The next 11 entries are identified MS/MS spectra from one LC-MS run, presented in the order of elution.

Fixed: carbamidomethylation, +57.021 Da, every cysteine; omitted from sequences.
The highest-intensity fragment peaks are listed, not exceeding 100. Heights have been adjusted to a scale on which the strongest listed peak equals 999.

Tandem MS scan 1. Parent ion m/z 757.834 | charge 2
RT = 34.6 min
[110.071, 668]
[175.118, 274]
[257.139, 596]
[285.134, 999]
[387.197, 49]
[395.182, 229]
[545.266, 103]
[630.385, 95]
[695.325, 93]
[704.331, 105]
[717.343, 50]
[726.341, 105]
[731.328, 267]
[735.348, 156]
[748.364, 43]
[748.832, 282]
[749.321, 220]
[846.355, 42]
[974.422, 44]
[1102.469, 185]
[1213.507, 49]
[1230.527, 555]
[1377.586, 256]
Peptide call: HFQQQDGEGTPDR
Chance of being right: 0.99
Peak identities: 285.134 -> b2, 110.071 -> Imm-H, 257.139 -> a2, 1230.527 -> y11, 748.832 -> precursor-H2O++, 175.118 -> y1, 731.328 -> y7, 1377.586 -> y12, 395.182 -> b3-H2O, 749.321 -> precursor-NH3++, 1102.469 -> y10, 545.266 -> y5, 387.197 -> y3, 1213.507 -> y11-NH3, 974.422 -> y9, 846.355 -> y8

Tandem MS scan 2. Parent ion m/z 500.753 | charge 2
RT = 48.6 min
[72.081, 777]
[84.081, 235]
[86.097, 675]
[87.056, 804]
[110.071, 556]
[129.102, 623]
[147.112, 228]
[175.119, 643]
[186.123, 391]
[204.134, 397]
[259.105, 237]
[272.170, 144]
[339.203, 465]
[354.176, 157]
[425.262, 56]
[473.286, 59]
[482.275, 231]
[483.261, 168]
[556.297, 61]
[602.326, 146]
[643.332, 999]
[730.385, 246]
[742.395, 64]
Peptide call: GSNVSMLHR
Chance of being right: 0.99
Peak identities: 643.332 -> y5, 87.056 -> Imm-N, 72.081 -> Imm-V, 86.097 -> Imm-L/I, 175.119 -> y1, 110.071 -> Imm-H, 259.105 -> b3, 742.395 -> y6, 556.297 -> y4, 425.262 -> y3

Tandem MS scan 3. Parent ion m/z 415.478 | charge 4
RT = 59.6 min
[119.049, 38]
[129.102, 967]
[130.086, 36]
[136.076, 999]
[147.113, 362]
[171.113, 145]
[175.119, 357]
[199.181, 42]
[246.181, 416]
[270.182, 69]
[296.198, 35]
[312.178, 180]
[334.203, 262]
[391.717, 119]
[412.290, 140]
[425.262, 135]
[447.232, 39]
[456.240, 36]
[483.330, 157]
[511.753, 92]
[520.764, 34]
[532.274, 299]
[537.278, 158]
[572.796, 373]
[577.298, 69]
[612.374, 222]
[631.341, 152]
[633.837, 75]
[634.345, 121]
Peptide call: YTKLIEEDGGKIHR
Chance of being right: 0.99
Peak identities: 136.076 -> Imm-Y, 175.119 -> y1, 334.203 -> y6++, 312.178 -> y2, 425.262 -> y3, 391.717 -> y7++, 511.753 -> y9-H2O++, 633.837 -> y11++, 577.298 -> y10++, 447.232 -> y8-H2O++, 456.240 -> y8++, 520.764 -> y9++
Apparently also in the isolation window: KAIVAEVNEAAK/3 at m/z 414.91, with 147.113 -> y1, 412.290 -> b4, 483.330 -> b5, 532.274 -> y5, 612.374 -> b6, 631.341 -> y6

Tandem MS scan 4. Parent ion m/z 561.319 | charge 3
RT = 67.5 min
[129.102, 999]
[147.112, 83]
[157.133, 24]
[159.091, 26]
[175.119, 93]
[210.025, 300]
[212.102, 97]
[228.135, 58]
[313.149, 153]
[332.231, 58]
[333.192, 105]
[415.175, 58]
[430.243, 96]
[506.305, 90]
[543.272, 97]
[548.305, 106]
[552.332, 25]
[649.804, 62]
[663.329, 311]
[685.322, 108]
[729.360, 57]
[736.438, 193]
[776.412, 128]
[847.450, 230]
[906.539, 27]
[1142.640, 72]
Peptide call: VKPNTPVVAIDTDGKK
Chance of being right: 0.99
Peak identities: 129.102 -> y1-H2O, 663.329 -> y6, 847.450 -> y8, 736.438 -> b7, 313.149 -> internal PNT, 776.412 -> y7, 548.305 -> y5, 147.112 -> y1, 1142.640 -> y11, 332.231 -> y3, 906.539 -> b9

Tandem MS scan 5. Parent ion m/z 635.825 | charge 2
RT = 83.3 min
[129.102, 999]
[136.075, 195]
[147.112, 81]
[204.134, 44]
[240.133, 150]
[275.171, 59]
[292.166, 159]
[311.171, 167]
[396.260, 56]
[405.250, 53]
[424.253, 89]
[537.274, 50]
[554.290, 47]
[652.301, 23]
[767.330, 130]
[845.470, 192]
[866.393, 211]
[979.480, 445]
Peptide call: YKLVDDYAQR
Chance of being right: 0.99
Peak identities: 979.480 -> y8, 866.393 -> y7, 136.075 -> Imm-Y, 292.166 -> b2, 767.330 -> y6, 405.250 -> b3, 537.274 -> y4, 554.290 -> y9++, 652.301 -> y5

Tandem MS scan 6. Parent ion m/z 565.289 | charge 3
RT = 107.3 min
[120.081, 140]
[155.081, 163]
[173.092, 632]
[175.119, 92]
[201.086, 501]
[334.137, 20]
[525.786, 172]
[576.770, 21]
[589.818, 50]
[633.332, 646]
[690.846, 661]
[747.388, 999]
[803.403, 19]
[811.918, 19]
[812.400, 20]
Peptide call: AELDSQGYRVESLAR
Chance of being right: 0.99
Peak identities: 747.388 -> y13++, 690.846 -> y12++, 633.332 -> y11++, 173.092 -> a2, 201.086 -> b2, 525.786 -> y9++, 175.119 -> y1, 589.818 -> y10++, 803.403 -> y14-NH3++

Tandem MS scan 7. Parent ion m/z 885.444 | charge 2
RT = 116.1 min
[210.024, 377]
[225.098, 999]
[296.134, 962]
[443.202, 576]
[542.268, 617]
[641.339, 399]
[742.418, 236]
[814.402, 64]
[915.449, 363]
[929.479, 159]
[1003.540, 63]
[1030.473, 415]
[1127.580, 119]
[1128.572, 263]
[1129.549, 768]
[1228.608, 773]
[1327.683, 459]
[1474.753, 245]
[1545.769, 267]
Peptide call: SHAFVVVDTPEQAVDR
Chance of being right: 0.99
Peak identities: 225.098 -> b2, 296.134 -> b3, 1228.608 -> y11, 1129.549 -> y10, 542.268 -> b5, 443.202 -> b4, 1327.683 -> y12, 1030.473 -> y9, 641.339 -> b6, 915.449 -> y8, 1545.769 -> y14, 1474.753 -> y13, 814.402 -> y7

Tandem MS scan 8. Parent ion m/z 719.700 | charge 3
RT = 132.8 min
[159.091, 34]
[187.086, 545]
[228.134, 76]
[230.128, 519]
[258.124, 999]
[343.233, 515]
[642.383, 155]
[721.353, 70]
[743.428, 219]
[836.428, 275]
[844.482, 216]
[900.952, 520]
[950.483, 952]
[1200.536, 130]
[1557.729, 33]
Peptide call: AWVEGERADEGLTTGIEPVK
Chance of being right: 0.90
Peak identities: 258.124 -> b2, 950.483 -> y18++, 900.952 -> y17++, 230.128 -> a2, 343.233 -> y3, 836.428 -> y16++, 743.428 -> y7, 844.482 -> y8, 642.383 -> y6, 1200.536 -> b11, 159.091 -> Imm-W

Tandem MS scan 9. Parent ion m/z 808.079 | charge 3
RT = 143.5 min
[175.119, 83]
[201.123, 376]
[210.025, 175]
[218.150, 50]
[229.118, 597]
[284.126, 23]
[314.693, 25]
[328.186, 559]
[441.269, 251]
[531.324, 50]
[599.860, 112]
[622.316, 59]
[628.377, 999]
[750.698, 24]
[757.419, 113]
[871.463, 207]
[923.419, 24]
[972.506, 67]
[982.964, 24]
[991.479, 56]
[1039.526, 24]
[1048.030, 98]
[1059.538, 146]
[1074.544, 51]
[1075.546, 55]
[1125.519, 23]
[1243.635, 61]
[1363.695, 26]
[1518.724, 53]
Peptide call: DLVIIGGHVTDNESTNEPSGVIR
Chance of being right: 0.99
Peak identities: 628.377 -> y6, 229.118 -> b2, 328.186 -> b3, 201.123 -> a2, 441.269 -> b4, 871.463 -> y8, 1059.538 -> y10, 757.419 -> y7, 1048.030 -> y20++, 175.119 -> y1, 972.506 -> y9, 991.479 -> y19++, 531.324 -> y5, 1363.695 -> b13, 314.693 -> y6++, 982.964 -> y19-NH3++

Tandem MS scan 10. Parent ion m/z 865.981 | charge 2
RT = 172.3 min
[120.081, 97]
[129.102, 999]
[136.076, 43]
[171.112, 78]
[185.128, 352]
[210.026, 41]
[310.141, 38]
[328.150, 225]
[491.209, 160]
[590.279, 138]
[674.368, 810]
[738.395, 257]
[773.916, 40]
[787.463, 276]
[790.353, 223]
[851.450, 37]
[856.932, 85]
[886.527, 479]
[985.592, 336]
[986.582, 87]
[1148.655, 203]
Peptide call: LAAPTEYVVLPETISK
Chance of being right: 0.90
Peak identities: 129.102 -> y1-H2O, 674.368 -> y6, 886.527 -> y8, 185.128 -> b2, 985.592 -> y9, 787.463 -> y7, 738.395 -> y13++, 328.150 -> internal PTE, 1148.655 -> y10, 590.279 -> internal PTEYV, 136.076 -> Imm-Y, 773.916 -> y14++, 310.141 -> internal PTE-H2O

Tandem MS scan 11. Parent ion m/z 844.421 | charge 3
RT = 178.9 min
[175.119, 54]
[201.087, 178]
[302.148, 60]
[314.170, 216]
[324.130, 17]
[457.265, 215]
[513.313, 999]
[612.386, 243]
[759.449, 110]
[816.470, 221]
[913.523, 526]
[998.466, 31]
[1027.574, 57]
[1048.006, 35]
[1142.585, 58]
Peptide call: AELLNAQSGINDYDNPGFVPLQR
Chance of being right: 0.90
Peak identities: 513.313 -> y4, 913.523 -> y8, 612.386 -> y5, 816.470 -> y7, 314.170 -> b3, 457.265 -> y8++, 201.087 -> b2, 759.449 -> y6, 302.148 -> internal PGF, 1142.585 -> y10, 1027.574 -> y9, 175.119 -> y1

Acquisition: The sample was sourced from Pseudomonas putida KT2440. Recorded for this sample: strain: PaW85 (KT2440 isogenic); material: whole cells; genotype: wild type; medium: M9 glucose + casamino acids; time: mid-log phase. The protease used was trypsin. Instrument used: LTQ Orbitrap XL.